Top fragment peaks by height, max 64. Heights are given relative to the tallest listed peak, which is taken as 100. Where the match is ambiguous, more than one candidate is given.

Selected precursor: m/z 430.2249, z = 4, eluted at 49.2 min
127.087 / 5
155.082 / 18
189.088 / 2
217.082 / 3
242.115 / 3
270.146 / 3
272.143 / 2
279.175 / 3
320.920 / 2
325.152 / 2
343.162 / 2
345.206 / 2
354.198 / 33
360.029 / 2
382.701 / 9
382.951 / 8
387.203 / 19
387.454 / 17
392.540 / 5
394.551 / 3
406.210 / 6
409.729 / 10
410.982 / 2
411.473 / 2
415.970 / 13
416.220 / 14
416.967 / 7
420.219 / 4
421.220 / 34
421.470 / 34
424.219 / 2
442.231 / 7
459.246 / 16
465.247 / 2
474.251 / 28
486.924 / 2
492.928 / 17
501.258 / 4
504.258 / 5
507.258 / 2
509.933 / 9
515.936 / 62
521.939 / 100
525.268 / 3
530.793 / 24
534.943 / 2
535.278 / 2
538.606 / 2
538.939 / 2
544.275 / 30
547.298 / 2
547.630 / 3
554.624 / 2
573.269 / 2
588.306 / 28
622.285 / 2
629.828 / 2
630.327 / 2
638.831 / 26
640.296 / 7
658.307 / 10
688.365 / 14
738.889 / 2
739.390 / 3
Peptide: GPSTVTDLEETKRER (near certain, 99%)
Formula: C70H120N22O28
Theoretical neutral mass: 1716.8642 Da
Explained intensity: 58%
Protein match: AP-2 complex subunit alpha-2 (Ap2a2, P17427)
Protein positions: 620-634
Species: Mus musculus
Peaks accounted for: 127.087 a2, 155.082 b2, 189.088 internal ST, 217.082 internal TD, 242.115 b3, 325.152 b4-H2O, 343.162 b4, 345.206 y5 2+, 354.198 y8 3+, 392.540 y9 3+, 409.729 y6 2+, 415.970 y14 4+, 416.220 y14 4+ isotope, 424.219 b5-H2O, 442.231 b5, 459.246 y11 3+, 465.247 y7-H2O 2+, 474.251 y7 2+, 492.928 y12 3+, 521.939 y13 3+, 525.268 b6-H2O, 530.793 y8 2+, 588.306 y9 2+, 629.828 y10-H2O 2+, 630.327 y10-H2O 2+ isotope, 638.831 y10 2+, 640.296 b7-H2O, 658.307 b7, 688.365 y11 2+, 738.889 y12 2+, 739.390 y12 2+ isotope

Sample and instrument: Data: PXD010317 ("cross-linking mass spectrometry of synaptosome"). organism=Mus musculus. Proteins were cut into peptides with trypsin. For these measurements the instrument was LTQ Orbitrap Elite and fragmentation was done by CID.